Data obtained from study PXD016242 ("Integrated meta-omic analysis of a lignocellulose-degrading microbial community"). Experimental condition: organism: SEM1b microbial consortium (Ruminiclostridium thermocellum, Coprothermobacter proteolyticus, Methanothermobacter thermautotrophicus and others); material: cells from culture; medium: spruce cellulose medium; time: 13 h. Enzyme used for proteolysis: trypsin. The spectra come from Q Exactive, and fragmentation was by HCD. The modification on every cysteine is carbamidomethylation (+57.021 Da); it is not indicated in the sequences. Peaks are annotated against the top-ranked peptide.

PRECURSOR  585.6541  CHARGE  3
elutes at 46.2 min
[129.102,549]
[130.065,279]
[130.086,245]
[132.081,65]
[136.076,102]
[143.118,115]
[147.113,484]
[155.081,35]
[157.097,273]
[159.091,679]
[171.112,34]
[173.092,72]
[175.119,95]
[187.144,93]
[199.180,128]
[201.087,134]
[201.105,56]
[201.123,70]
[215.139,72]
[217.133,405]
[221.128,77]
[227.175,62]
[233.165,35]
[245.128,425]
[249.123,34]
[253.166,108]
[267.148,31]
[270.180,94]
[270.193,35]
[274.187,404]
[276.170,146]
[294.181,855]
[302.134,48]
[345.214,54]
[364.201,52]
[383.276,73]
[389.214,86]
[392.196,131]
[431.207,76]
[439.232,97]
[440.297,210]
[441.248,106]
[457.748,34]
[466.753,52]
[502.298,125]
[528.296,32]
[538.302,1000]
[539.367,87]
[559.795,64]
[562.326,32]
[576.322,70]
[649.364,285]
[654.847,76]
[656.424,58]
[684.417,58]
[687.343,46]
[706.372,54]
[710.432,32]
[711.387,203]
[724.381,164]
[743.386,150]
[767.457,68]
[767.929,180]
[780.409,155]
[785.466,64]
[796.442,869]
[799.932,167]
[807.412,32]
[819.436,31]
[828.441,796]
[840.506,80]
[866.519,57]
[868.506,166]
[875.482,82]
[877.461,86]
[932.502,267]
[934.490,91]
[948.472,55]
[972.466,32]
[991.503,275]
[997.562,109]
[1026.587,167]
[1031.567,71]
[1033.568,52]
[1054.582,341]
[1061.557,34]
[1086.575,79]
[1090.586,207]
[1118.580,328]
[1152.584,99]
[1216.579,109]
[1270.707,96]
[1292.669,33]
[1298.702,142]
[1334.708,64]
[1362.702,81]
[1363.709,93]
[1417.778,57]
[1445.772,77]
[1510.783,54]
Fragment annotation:
ion	m/z
y1+ +K	147.11
y2+ +F	294.18
y3+ +F	441.25
y3++	221.13
y4+ +P	538.30
y5+ +W	724.38
y7+ +TM(+15.99)	972.47
y9+ +PF	1216.58
y11++ +IR	743.39
y12++ +L	799.93
y13++ +G	828.44
b2+ +VG	157.10
b3+ +L	270.18
b5+ +IR	539.37
b9+	1031.57
y1-NH3+	130.09
y2-H2O+	276.17
y6-CH4SO+	807.41
y9-CH4SO+	1152.58
y11-CH4SO++	711.39
y12-CH4SO++	767.93
y13-CH4SO++	796.44
y13-H2O++	819.44
b8-H2O+	866.52
a2+	129.10
internal LIR	383.28
internal PFF	392.20
internal WPF	431.21
internal GLIR	440.30
immonium W	159.09
Rank 1: VGLIRPFTM(+15.99)WPFFK
Probability: 99%
Mods: oxidation on M9 | Chemical formula: C88H127N19O17S | Intensity explained: 51% | Bonds covered: 10 of 13 | Source protein: OorA subunit of 2-oxoglutarate:acceptor oxidoreductase (COPRO5265_1079, B5Y9E3) | Order not fixed by the main ion series: I4-R5, P6-F7, T8-M9